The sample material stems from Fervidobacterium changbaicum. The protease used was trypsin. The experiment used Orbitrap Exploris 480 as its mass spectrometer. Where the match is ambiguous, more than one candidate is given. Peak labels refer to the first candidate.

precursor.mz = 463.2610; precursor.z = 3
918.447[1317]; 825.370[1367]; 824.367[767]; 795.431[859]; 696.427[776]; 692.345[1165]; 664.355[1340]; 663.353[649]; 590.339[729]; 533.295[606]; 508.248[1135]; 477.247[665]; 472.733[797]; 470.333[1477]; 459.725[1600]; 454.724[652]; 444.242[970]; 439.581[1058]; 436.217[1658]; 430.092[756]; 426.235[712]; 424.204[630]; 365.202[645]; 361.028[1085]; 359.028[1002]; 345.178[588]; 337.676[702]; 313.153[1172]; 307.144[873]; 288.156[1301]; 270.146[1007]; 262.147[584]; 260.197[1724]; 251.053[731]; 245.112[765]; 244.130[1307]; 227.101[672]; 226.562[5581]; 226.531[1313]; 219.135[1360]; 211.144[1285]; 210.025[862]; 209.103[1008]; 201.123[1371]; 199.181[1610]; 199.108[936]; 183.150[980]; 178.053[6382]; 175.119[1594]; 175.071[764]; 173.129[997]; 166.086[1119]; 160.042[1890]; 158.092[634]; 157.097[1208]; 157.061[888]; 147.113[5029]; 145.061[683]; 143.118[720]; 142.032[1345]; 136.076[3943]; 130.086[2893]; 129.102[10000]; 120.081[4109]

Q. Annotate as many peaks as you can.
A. 147.113 y1 +K | 260.197 y2 +L | 470.333 y4 +PL | 696.427 y6 +PE | 590.339 y10++ | 439.581 y11+++ +H | 209.103 b2 +AH | 365.202 b3 +R | 692.345 b6 +PET | 918.447 b8 +PE | 459.725 b8++ | 508.248 b9++ +P | 129.102 y1-H2O | 130.086 y1-NH3 | 444.242 b4-H2O | 337.676 b6-H2O++ | 664.355 a6

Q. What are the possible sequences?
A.
1. AHRPETPEPLLK 0.99